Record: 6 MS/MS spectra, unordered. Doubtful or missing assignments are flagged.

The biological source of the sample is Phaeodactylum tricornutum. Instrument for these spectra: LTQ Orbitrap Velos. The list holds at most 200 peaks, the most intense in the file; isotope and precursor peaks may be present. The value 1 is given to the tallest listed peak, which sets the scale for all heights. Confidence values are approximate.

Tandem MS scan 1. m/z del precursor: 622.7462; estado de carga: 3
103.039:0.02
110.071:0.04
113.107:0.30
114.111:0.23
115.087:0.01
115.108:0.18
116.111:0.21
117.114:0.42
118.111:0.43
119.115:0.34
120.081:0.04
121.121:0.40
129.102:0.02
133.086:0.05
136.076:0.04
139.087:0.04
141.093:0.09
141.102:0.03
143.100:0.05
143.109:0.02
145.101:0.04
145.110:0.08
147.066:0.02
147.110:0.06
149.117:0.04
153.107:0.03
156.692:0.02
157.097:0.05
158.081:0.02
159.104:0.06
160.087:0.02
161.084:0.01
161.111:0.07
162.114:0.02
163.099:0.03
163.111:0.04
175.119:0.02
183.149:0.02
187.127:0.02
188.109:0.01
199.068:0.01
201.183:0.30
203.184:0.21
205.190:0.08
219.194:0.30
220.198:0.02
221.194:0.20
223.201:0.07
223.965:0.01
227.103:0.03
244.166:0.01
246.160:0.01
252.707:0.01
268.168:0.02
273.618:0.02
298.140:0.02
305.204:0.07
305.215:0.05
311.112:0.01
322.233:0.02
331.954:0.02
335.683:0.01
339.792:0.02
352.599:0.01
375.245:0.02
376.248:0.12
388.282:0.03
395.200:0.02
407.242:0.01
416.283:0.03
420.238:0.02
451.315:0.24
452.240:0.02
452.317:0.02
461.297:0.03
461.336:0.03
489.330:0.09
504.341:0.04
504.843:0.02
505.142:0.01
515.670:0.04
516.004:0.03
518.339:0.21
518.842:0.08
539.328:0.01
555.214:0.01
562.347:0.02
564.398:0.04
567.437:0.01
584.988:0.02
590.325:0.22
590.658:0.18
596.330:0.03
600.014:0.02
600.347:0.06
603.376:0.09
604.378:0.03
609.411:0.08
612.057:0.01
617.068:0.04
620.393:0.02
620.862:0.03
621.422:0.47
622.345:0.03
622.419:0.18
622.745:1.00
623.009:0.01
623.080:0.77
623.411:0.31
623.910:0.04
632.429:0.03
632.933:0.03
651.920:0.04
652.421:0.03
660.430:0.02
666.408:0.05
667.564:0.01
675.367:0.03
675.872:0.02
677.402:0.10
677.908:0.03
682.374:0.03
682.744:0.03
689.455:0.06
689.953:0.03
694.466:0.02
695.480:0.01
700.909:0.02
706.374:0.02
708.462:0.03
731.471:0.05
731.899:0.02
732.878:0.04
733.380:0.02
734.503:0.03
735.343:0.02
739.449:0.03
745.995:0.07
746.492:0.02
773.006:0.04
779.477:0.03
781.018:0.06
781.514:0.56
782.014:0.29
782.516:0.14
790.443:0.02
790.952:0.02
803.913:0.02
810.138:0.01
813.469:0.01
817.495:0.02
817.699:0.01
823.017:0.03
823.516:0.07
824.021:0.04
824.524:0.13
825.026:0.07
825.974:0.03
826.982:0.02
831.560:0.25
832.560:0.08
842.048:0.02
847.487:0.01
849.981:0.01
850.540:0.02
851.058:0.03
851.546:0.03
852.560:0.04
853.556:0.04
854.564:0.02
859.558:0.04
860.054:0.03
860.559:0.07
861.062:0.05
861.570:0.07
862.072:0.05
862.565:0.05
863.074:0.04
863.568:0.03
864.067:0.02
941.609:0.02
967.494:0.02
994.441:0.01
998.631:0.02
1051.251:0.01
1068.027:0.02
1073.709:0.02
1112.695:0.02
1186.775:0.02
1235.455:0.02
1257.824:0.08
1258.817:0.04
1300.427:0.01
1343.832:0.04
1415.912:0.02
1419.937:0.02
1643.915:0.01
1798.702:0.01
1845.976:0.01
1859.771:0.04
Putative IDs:
#1 (itraq8)-AINK(itraq8)PIGIK(itraq8) 0.99
Peak identities: 451.32 [y1]; 564.40 [y2]; 734.50 [y4]; 831.56 [y5]; 416.28 [y5++]; 632.43 [y6++]; 689.46 [y7++]; 746.00 [y8++]; 376.25 [b1]; 489.33 [b2]; 603.38 [b3]; 518.34 [b4++]; 651.92 [b7++]; 1415.91 [b8]; 708.46 [b8++]; 461.34 [a2]; 617.07 [p-NH3+++]; 622.75 [p+++]; 268.17 [internal-PIG]; 660.43 [internal-INK(itraq8)]; 305.22 [intact tag]; 113.11 [reporter]; 114.11 [reporter]; 115.11 [reporter]; 116.11 [reporter]; 117.11 [reporter]; 118.11 [reporter]; 119.12 [reporter]; 121.12 [reporter]; 452.32 [y1 13C]; 518.84 [b4++ 13C]; 604.38 [b3 13C]; 623.08 [p+++ 13C]; 623.41 [p+++ 13C2]; 632.93 [y6++ 13C]; 652.42 [b7++ 13C]; 689.95 [y7++ 13C]; 746.49 [y8++ 13C]; 832.56 [y5 13C]

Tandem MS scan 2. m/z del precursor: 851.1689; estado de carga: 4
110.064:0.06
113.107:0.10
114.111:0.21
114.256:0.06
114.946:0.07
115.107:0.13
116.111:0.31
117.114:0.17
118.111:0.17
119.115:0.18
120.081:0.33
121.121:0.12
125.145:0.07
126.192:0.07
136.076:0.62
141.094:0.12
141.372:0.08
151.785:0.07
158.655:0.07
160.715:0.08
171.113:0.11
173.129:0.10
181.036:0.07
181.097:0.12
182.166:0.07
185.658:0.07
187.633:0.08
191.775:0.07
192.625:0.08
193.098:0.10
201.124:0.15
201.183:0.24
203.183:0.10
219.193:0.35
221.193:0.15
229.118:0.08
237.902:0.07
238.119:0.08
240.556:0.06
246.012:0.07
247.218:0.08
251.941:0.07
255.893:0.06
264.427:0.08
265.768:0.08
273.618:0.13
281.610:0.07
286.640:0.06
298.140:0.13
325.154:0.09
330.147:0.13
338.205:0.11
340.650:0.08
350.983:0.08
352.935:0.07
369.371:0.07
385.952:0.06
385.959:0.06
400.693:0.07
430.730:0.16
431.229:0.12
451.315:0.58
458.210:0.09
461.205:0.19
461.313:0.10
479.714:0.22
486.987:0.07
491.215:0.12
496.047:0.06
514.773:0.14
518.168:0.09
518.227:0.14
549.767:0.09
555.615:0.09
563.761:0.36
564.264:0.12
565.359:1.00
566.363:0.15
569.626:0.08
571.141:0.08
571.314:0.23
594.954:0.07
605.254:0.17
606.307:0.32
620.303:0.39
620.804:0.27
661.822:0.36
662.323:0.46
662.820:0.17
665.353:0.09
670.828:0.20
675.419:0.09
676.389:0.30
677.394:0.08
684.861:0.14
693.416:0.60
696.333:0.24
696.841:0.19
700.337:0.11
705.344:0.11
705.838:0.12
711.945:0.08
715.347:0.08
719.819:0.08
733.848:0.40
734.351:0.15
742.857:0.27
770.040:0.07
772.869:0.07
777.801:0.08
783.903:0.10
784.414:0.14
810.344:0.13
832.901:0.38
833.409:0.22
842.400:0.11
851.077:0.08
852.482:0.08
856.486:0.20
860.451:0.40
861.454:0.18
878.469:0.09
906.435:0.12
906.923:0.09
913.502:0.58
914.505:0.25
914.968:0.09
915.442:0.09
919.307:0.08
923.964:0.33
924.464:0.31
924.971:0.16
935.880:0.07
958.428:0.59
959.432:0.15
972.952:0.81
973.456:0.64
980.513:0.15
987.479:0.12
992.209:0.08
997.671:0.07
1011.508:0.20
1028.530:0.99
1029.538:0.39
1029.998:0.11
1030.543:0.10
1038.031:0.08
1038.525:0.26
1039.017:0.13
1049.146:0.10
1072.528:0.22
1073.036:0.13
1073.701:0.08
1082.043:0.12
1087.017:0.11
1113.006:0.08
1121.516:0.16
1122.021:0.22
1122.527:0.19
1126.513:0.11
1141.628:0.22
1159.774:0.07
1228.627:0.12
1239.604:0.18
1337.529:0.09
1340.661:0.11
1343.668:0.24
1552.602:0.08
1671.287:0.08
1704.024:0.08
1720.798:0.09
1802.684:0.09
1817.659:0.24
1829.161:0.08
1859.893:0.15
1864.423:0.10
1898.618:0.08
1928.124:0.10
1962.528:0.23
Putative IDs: unidentified

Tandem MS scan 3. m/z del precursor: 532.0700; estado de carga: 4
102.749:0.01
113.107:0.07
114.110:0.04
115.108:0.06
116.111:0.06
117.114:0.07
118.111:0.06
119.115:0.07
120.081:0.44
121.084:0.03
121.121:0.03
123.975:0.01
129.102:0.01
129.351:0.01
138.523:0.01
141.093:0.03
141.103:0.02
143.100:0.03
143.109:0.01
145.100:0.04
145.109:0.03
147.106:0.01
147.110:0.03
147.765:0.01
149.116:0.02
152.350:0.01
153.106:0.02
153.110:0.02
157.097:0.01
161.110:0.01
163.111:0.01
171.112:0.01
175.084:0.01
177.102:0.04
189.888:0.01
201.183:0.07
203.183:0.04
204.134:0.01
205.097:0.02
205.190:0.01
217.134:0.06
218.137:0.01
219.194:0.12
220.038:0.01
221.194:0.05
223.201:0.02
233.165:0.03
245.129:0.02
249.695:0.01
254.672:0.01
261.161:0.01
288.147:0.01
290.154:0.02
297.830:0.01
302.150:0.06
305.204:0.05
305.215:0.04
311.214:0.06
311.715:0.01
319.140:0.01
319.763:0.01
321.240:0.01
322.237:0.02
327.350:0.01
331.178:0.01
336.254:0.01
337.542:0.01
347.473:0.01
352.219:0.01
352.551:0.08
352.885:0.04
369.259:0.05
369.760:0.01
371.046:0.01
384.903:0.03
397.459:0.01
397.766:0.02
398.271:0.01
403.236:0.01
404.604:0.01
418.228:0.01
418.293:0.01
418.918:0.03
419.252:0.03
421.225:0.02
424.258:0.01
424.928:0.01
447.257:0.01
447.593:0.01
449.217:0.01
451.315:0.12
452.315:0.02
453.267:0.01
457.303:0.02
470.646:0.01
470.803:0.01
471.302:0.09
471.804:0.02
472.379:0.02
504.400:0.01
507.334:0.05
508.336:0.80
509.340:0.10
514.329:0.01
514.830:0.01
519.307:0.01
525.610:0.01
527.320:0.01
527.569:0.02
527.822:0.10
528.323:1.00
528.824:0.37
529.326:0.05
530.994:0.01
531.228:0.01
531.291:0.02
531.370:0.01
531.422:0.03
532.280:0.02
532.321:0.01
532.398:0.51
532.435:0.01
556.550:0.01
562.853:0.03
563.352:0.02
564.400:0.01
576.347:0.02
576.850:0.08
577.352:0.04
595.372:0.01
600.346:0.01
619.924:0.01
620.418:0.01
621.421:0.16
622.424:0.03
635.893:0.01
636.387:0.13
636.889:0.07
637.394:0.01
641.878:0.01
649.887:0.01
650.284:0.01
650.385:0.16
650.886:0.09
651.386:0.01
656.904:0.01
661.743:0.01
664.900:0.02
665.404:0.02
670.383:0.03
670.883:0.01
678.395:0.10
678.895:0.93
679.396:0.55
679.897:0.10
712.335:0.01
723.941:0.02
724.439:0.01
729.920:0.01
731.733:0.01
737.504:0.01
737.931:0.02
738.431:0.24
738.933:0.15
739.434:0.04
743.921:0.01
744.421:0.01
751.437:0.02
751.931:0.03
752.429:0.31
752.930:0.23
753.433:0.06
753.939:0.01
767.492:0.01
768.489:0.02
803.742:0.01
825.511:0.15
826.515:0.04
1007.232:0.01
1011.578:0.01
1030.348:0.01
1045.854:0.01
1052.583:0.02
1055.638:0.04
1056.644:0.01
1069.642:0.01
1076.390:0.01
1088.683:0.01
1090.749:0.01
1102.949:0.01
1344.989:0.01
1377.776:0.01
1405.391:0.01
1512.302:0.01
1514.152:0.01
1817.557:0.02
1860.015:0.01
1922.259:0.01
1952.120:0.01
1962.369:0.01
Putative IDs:
#1 (itraq8)-K(itraq8)GFNPFGFLGK(itraq8) via the M+1 peak 0.99
Peak identities: 451.32 [y1]; 508.34 [y2]; 254.67 [y2++]; 621.42 [y3]; 311.21 [y3++]; 768.49 [y4]; 825.51 [y5]; 737.50 [b1]; 369.26 [b1++]; 397.77 [b2++]; 471.30 [b3++]; 1055.64 [b4]; 528.32 [b4++]; 576.85 [b5++]; 650.39 [b6++]; 678.90 [b7++]; 752.43 [b8++]; 670.38 [b7-NH3++]; 743.92 [b8-NH3++]; 527.32 [p-H2O++++]; 527.57 [p-NH3++++]; 171.11 [internal-LG]; 177.10 [internal-GF-CO]; 205.10 [internal-GF]; 217.13 [internal-PF-CO]; 233.17 [internal-FL-CO]; 245.13 [internal-PF]; 261.16 [internal-FL]; 302.15 [internal-PFG]; 319.14 [internal-GFN]; 449.22 [internal-PFGF]; 305.22 [intact tag]; 113.11 [reporter]; 114.11 [reporter]; 115.11 [reporter]; 116.11 [reporter]; 117.11 [reporter]; 118.11 [reporter]; 119.12 [reporter]; 121.12 [reporter]; 218.14 [internal-PF-CO 13C]; 311.72 [y3++ 13C]; 369.76 [b1++ 13C]; 398.27 [b2++ 13C]; 452.32 [y1 13C]; 471.80 [b3++ 13C]; 509.34 [y2 13C]; 527.82 [p-NH3++++ 13C]; 528.82 [b4++ 13C]; 529.33 [b4++ 13C2]; 577.35 [b5++ 13C]; 622.42 [y3 13C]; 650.89 [b6++ 13C]; 651.39 [b6++ 13C2]; 670.88 [b7-NH3++ 13C]; 679.40 [b7++ 13C]; 679.90 [b7++ 13C2]; 744.42 [b8-NH3++ 13C]; 752.93 [b8++ 13C]; 753.43 [b8++ 13C2]; 753.94 [b8++ 13C3]; 826.52 [y5 13C]; 1056.64 [b4 13C]

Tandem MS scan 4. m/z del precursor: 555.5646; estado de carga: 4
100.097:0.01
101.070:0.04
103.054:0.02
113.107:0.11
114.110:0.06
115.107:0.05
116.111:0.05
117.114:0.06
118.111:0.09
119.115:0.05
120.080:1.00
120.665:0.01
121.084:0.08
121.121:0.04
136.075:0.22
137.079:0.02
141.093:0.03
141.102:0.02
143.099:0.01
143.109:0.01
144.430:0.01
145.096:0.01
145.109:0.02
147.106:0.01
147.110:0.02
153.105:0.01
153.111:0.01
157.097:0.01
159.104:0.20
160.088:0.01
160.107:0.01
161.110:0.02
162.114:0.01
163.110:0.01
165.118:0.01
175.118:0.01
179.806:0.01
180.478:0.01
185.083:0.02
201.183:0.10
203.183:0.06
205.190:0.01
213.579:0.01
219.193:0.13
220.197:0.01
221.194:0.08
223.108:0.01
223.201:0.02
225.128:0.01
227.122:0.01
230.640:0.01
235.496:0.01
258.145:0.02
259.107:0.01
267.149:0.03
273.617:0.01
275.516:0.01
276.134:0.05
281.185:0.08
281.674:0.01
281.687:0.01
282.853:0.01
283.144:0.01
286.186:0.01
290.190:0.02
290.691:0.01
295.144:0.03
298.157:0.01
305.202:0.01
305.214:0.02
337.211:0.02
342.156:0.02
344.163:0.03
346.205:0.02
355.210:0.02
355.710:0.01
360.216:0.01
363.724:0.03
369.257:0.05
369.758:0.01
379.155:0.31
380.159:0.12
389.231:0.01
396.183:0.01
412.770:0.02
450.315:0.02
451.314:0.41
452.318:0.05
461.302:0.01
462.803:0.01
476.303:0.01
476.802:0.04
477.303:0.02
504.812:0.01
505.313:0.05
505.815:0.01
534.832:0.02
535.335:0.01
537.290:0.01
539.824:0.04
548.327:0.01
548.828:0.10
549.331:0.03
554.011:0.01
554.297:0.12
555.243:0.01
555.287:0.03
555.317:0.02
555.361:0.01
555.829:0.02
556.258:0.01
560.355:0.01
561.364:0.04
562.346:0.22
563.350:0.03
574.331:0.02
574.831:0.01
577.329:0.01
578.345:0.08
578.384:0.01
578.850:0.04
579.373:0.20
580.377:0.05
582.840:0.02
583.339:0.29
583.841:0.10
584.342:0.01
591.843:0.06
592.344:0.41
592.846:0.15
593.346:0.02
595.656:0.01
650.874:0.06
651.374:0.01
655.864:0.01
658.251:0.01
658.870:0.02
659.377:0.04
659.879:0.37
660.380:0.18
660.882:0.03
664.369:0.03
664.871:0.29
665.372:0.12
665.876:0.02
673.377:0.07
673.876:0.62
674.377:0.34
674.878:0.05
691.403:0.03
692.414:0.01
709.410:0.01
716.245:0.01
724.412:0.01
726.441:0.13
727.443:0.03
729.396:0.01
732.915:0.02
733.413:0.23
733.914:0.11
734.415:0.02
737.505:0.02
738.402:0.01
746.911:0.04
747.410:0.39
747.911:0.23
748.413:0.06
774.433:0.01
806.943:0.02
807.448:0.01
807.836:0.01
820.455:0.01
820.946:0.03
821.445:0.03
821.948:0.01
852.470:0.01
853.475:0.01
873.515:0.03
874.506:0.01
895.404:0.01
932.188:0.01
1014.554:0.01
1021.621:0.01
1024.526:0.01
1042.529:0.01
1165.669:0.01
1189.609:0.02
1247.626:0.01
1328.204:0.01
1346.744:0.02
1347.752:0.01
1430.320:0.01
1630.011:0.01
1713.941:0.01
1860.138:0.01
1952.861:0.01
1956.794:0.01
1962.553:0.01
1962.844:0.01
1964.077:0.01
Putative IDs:
#1 (itraq8)-K(itraq8)SQGSSYFFQK(itraq8) 0.99
Peak identities: 451.31 [y1]; 579.37 [y2]; 290.19 [y2++]; 726.44 [y3]; 363.72 [y3++]; 873.52 [y4]; 737.51 [b1]; 369.26 [b1++]; 412.77 [b2++]; 476.80 [b3++]; 505.31 [b4++]; 548.83 [b5++]; 592.34 [b6++]; 1346.74 [b7]; 673.88 [b7++]; 747.41 [b8++]; 820.95 [b9++]; 561.36 [y2-H2O]; 562.35 [y2-NH3]; 281.67 [y2-NH3++]; 709.41 [y3-NH3]; 355.21 [y3-NH3++]; 539.82 [b5-H2O++]; 1165.67 [b6-H2O]; 583.34 [b6-H2O++]; 664.87 [b7-H2O++]; 738.40 [b8-H2O++]; 267.15 [internal-FF-CO]; 276.13 [internal-FQ]; 295.14 [internal-FF]; 101.07 [immonium Q]; 136.08 [immonium Y]; 305.21 [intact tag]; 113.11 [reporter]; 114.11 [reporter]; 115.11 [reporter]; 116.11 [reporter]; 117.11 [reporter]; 118.11 [reporter]; 119.12 [reporter]; 121.12 [reporter]; 137.08 [immonium Y 13C]; 290.69 [y2++ 13C]; 355.71 [y3-NH3++ 13C]; 369.76 [b1++ 13C]; 452.32 [y1 13C]; 477.30 [b3++ 13C]; 505.82 [b4++ 13C]; 549.33 [b5++ 13C]; 563.35 [y2-NH3 13C]; 580.38 [y2 13C]; 583.84 [b6-H2O++ 13C]; 584.34 [b6-H2O++ 13C2]; 592.85 [b6++ 13C]; 593.35 [b6++ 13C2]; 665.37 [b7-H2O++ 13C]; 665.88 [b7-H2O++ 13C2]; 674.38 [b7++ 13C]; 674.88 [b7++ 13C2]; 727.44 [y3 13C]; 747.91 [b8++ 13C]; 748.41 [b8++ 13C2]; 821.45 [b9++ 13C]; 821.95 [b9++ 13C2]; 874.51 [y4 13C]; 1347.75 [b7 13C]

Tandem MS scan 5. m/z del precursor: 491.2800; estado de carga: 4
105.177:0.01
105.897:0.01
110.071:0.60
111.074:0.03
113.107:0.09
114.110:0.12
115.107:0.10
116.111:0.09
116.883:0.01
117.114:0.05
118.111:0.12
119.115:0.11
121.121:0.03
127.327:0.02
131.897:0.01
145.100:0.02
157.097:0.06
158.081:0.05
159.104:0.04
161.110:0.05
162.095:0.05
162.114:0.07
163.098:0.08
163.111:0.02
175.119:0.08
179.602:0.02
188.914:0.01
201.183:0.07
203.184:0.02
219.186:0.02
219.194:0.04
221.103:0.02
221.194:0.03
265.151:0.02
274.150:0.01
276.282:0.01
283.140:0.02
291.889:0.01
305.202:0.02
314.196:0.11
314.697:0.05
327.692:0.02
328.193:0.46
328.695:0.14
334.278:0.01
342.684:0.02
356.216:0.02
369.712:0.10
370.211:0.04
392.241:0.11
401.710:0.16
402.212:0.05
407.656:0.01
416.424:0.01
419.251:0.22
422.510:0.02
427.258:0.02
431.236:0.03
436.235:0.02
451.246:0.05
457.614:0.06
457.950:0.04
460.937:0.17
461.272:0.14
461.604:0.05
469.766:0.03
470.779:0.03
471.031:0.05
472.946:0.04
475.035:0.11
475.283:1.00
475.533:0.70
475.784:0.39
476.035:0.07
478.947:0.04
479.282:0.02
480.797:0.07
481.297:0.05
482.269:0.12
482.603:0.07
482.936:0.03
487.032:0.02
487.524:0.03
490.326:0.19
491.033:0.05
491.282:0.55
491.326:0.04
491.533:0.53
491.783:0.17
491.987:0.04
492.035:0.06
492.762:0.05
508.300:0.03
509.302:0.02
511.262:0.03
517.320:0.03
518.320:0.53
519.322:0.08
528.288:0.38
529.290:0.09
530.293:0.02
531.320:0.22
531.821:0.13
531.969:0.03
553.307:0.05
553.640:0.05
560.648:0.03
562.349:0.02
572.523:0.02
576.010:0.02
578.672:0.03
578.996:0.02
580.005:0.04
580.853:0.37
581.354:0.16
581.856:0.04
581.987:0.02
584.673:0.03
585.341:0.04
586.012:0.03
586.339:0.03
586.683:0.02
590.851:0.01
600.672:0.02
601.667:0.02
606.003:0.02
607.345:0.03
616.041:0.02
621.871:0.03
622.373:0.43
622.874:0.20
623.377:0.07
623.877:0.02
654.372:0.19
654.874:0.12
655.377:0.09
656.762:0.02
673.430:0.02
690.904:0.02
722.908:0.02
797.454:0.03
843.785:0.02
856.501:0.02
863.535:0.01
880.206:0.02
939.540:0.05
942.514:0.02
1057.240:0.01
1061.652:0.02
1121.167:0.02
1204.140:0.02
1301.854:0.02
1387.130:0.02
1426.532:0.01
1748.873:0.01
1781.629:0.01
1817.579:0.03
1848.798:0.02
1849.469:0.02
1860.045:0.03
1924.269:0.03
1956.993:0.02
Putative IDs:
#1 (itraq8)-GGVHM(ox)VTK(itraq8)PGQAR 0.99
Peak identities: 175.12 [y1]; 431.24 [y4]; 528.29 [y5]; 480.80 [y6++]; 531.32 [y7++]; 580.85 [y8++]; 654.37 [y9++]; 722.91 [y10++]; 482.27 [y10+++]; 419.25 [b2]; 518.32 [b3]; 328.19 [b4++]; 401.71 [b5++]; 451.25 [b6++]; 478.95 [b8+++]; 511.26 [y5-NH3]; 622.37 [y9-CH4SO++]; 690.90 [y10-CH4SO++]; 475.28 [p-CH4SO++++]; 487.03 [p-NH3++++]; 491.28 [p++++]; 157.10 [internal-GV]; 283.14 [internal-PGQ]; 110.07 [immonium H]; 113.11 [reporter]; 114.11 [reporter]; 115.11 [reporter]; 116.11 [reporter]; 117.11 [reporter]; 118.11 [reporter]; 119.12 [reporter]; 121.12 [reporter]; 111.07 [immonium H 13C]; 328.70 [b4++ 13C]; 402.21 [b5++ 13C]; 475.53 [p-CH4SO++++ 13C]; 475.78 [p-CH4SO++++ 13C2]; 476.04 [p-CH4SO++++ 13C3]; 479.28 [b8+++ 13C]; 481.30 [y6++ 13C]; 482.60 [y10+++ 13C]; 482.94 [y10+++ 13C2]; 491.53 [p++++ 13C]; 491.78 [p++++ 13C2]; 492.04 [p++++ 13C3]; 519.32 [b3 13C]; 529.29 [y5 13C]; 530.29 [y5 13C2]; 531.82 [y7++ 13C]; 581.35 [y8++ 13C]; 581.86 [y8++ 13C2]; 622.87 [y9-CH4SO++ 13C]; 623.38 [y9-CH4SO++ 13C2]; 623.88 [y9-CH4SO++ 13C3]; 654.87 [y9++ 13C]; 655.38 [y9++ 13C2]

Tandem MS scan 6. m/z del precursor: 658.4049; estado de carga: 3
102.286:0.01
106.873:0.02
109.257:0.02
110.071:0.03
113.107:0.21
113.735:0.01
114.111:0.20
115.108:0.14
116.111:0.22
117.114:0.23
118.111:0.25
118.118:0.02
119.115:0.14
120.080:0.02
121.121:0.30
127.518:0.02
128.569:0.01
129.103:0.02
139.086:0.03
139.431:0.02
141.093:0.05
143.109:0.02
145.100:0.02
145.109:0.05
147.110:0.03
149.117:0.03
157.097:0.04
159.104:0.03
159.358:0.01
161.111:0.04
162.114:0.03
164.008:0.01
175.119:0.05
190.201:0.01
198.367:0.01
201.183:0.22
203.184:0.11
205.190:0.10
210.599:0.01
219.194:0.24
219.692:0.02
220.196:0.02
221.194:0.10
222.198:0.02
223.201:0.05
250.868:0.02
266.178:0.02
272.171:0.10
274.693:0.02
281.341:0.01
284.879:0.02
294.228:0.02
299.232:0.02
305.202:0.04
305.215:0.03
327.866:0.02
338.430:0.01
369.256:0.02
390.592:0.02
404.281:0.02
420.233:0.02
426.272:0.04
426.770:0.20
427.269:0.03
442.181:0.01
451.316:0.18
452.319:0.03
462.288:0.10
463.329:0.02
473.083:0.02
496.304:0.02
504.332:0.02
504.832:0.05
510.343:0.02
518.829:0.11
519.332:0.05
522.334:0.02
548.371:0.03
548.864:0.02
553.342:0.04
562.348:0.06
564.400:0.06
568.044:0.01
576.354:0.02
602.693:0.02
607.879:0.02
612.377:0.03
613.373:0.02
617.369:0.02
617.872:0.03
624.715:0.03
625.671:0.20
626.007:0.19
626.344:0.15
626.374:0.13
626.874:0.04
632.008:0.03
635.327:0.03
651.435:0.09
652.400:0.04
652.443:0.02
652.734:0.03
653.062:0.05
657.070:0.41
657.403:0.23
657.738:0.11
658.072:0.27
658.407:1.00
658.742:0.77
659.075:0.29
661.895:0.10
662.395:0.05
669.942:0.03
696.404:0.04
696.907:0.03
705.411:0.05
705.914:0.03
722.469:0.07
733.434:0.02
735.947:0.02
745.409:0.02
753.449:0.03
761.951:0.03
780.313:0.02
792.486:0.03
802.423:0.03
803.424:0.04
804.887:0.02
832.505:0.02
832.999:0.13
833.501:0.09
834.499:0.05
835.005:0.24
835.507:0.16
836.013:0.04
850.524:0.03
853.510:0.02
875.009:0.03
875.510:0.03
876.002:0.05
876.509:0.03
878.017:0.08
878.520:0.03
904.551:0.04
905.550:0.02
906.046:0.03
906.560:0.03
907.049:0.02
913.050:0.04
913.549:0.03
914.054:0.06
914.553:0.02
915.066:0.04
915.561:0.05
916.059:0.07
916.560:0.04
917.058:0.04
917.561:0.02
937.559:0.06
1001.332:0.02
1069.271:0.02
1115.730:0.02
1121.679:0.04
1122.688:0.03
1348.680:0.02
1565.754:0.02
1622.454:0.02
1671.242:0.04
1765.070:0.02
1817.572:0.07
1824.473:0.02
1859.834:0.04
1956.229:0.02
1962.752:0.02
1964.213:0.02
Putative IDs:
#1 (itraq8)-K(itraq8)DALSQASLK(itraq8) 0.99
Peak identities: 451.32 [y1]; 564.40 [y2]; 651.44 [y3]; 722.47 [y4]; 850.52 [y5]; 937.56 [y6]; 1121.68 [y8]; 369.26 [b1++]; 426.77 [b2++]; 462.29 [b3++]; 518.83 [b4++]; 562.35 [b5++]; 626.37 [b6++]; 661.90 [b7++]; 705.41 [b8++]; 761.95 [b9++]; 832.51 [y5-H2O]; 553.34 [b5-H2O++]; 617.37 [b6-H2O++]; 696.40 [b8-H2O++]; 652.40 [p-H2O+++]; 658.41 [p+++]; 305.22 [intact tag]; 113.11 [reporter]; 114.11 [reporter]; 115.11 [reporter]; 116.11 [reporter]; 117.11 [reporter]; 118.11 [reporter]; 118.12 [reporter]; 119.12 [reporter]; 121.12 [reporter]; 427.27 [b2++ 13C]; 452.32 [y1 13C]; 519.33 [b4++ 13C]; 626.87 [b6++ 13C]; 652.44 [y3 13C]; 652.73 [p-H2O+++ 13C]; 653.06 [p-H2O+++ 13C2]; 658.74 [p+++ 13C]; 659.08 [p+++ 13C2]; 662.40 [b7++ 13C]; 696.91 [b8-H2O++ 13C]; 705.91 [b8++ 13C]; 1122.69 [y8 13C]